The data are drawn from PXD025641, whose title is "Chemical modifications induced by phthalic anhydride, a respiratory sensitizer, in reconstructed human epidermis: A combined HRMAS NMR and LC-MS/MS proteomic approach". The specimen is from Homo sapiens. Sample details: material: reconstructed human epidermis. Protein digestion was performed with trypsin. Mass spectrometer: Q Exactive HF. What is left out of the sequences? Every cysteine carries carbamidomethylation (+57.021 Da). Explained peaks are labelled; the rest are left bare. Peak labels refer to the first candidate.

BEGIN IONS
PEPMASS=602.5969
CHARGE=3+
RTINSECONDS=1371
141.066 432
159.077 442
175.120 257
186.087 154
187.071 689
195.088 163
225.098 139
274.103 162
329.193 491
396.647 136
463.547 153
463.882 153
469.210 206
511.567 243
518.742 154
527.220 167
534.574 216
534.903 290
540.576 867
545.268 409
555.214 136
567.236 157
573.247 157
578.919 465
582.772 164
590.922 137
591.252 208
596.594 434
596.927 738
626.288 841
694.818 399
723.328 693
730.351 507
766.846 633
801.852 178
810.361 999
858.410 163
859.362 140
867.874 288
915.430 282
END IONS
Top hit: no reliable match
Measured neutral mass: 1804.769 Da